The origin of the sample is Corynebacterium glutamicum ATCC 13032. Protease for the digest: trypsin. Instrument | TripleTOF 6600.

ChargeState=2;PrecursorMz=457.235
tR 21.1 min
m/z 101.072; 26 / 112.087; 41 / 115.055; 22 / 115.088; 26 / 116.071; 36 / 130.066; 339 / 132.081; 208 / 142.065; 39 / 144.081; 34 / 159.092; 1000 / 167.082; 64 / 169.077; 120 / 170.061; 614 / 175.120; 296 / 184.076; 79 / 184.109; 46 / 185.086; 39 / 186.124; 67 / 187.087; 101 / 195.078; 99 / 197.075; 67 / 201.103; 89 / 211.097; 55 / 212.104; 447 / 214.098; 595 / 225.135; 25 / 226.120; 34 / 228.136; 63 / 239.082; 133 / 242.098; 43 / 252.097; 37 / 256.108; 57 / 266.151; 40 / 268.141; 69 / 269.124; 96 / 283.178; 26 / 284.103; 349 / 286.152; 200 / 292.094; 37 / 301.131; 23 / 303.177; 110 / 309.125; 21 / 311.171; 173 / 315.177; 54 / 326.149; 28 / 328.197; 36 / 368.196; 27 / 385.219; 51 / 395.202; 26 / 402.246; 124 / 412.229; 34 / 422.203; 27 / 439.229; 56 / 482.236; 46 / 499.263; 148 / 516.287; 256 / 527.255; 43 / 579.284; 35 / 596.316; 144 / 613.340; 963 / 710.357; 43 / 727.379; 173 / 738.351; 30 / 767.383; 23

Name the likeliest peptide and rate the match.
WNPNVQR (0.99)

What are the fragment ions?
175.120 -> y1 +R, 303.177 -> y2 +Q, 402.246 -> y3 +V, 516.287 -> y4 +N, 613.340 -> y5 +P, 727.379 -> y6 +N, 301.131 -> b2 +WN, 286.152 -> y2-17, 385.219 -> y3-17, 499.263 -> y4-17, 596.316 -> y5-17, 710.357 -> y6-17, 284.103 -> b2-17, 184.109 -> int(NP-28), 212.104 -> int(NP), 311.171 -> int(PNV), 439.229 -> int(PNVQ), 101.072 -> immonium Q, 112.087 -> immonium R-17, 159.092 -> immonium W

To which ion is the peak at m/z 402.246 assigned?
m/z 402.246 is assigned as y3, that is, the last 3 residues (VQR), charge 1+.

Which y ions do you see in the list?
y1, y2, y3, y4, y5 and y6.

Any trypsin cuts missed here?
No, none.